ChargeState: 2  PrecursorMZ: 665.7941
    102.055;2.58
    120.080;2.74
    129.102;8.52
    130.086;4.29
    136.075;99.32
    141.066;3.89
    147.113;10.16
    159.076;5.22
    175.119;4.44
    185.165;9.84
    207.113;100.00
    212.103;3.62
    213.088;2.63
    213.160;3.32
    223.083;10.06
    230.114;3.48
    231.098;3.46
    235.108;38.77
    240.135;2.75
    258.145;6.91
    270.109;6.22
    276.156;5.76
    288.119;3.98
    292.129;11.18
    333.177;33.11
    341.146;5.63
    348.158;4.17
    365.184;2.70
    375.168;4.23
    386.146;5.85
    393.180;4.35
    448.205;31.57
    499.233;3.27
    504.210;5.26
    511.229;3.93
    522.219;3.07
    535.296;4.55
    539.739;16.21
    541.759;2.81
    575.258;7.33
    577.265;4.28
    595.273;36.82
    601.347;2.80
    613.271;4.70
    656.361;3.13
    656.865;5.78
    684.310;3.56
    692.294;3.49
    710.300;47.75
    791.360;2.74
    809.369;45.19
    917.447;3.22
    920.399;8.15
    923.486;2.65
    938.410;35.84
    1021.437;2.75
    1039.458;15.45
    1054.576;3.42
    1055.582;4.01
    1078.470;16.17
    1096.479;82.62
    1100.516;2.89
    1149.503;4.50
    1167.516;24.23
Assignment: YAGTEVDFN(+0.98)GEK (very high)
Modified residues: deamidation on N9; Chemical formula: C58H83N13O23; Theoretical neutral mass: 1329.5725 Da; Explained intensity: 89%; Bond coverage: 11 of 11; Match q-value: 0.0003; Protein: 20 kDa chaperonin, chloroplastic (KIW84_013778, A0A9D5GY82); Protein positions: 129-140; Species: Pisum sativum
Fragment assignments: a2 = 207.113; imm(Y) = 136.075; y10 = 1096.479; y6 = 710.300; y7 = 809.369; b2 = 235.108; y5 = 595.273; y8 = 938.410; y3 = 333.177; y4 = 448.205; y11 = 1167.516; y10-H2O^2+ = 539.739; y10-H2O = 1078.470; y9 = 1039.458; b3 = 292.129; y1 = 147.113; y1-H2O = 129.102; y8-H2O = 920.399; y11-H2O^2+ = 575.258; y2-H2O = 258.145; int(GTE-H2O) = 270.109; y2 = 276.156; b5-H2O = 504.210; int(GT) = 159.076; y11-H2O = 1149.503; b4 = 393.180; y1-NH3 = 130.086; y5-H2O = 577.265; b4-H2O = 375.168; int(GTE) = 288.119; y9-H2O^2+ = 511.229; int(GT-H2O) = 141.066; int(AGT-H2O) = 212.103; y6-H2O = 692.294; int(AGT) = 230.114; int(TE) = 231.098; b5 = 522.219; y7-H2O = 791.360; imm(F) = 120.080; a4 = 365.184; int(TE-H2O) = 213.088; imm(E) = 102.055

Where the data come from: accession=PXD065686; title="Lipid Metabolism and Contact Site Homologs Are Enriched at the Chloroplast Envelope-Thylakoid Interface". The sample comes from Lathyrus oleraceus. The sample: material: chloroplast membrane fraction; extract: sucrose gradient membrane fraction, in-gel tryptic digest. The digest was prepared with trypsin. Instrument: Orbitrap Eclipse.